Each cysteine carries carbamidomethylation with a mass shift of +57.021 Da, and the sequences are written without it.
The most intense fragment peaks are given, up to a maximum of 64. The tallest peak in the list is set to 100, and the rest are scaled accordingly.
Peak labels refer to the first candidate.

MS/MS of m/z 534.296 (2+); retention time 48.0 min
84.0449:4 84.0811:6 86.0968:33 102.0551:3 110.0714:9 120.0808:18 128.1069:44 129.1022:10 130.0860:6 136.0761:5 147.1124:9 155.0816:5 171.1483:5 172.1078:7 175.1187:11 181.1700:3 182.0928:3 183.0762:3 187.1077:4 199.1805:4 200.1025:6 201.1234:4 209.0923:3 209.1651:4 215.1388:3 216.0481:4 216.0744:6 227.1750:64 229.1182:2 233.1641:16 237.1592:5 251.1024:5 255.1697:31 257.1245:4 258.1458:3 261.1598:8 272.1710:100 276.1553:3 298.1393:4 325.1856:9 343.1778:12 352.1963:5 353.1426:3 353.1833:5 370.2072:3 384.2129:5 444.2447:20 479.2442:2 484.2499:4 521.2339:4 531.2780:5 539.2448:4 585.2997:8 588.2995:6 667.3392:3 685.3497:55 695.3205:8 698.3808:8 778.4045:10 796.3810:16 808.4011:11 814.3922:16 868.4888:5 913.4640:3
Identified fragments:
| m/z | ion |
|---|---|
| 84.0449 | Imm-Q-NH3 |
| 86.0968 | Imm-L/I |
| 172.1078 | a2 |
| 175.1187 | y1 |
| 182.0928 | b2-H2O |
| 183.0762 | b2-NH3 |
| 200.1025 | b2 |
| 257.1245 | b3 |
| 272.1710 | y2 |
| 352.1963 | b4-H2O |
| 353.1833 | b4-NH3 |
| 370.2072 | b4 |
| 484.2499 | y4 |
| 585.2997 | y5 |
| 698.3808 | y6 |
| 778.4045 | b8-H2O |
| 868.4888 | y8 |
Candidate: QAGLLTPDPR (firm)
Formula: C46H78N14O15
Theoretical neutral mass: 1066.5771 Da
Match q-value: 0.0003
Source protein: Small ribosomal subunit protein uS9m (Mrps9, Q9D7N3)
Protein positions: 360-369
Organism: Mus musculus
Observed mass: 1066.577 Da

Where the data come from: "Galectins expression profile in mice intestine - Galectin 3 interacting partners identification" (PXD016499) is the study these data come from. Organism: Mus musculus. Experimental condition: strain: C57BL/6; material: jejunum enterocytes. The proteins were cleaved with trypsin. These are HCD spectra.